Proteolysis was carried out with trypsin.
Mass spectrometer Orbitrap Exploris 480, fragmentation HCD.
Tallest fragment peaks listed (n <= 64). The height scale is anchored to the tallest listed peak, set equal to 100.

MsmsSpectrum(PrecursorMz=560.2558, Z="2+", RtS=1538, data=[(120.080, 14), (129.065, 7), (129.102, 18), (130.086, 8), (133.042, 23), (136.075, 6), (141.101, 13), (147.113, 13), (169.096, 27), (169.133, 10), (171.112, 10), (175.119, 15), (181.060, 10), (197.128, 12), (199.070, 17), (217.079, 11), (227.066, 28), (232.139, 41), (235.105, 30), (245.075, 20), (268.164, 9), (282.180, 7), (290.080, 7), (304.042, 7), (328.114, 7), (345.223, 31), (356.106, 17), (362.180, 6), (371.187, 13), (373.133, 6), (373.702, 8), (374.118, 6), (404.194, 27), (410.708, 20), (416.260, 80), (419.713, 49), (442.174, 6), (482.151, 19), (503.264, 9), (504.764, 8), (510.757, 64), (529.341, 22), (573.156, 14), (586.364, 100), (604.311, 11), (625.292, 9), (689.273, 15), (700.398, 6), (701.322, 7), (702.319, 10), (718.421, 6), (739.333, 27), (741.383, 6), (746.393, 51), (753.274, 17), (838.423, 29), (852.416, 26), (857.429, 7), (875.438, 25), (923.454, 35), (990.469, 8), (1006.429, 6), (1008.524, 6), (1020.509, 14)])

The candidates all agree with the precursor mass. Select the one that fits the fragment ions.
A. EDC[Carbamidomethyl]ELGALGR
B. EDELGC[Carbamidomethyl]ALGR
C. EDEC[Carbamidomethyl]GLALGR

C fits best. b and y ions that find a matching peak: 8 for A, 10 for B and 12 for C.

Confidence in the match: high, 99%
Fragment ions:
- y1, 175.119
- y2, 232.139
- y3, 345.223
- y4, 416.260
- y5, 529.341
- y6, 586.364
- y7, 746.393
- y7++, 373.702
- y8, 875.438
- y9, 990.469
- b2, 245.075
- b3, 374.118
- y8-H2O, 857.429
- b2-H2O, 227.066
- b3-H2O, 356.106
- b5-H2O, 573.156
- a2, 217.079
- int GL, 171.112
- int EC[Carbamidomethyl], 290.080
- imm C(cam), 133.042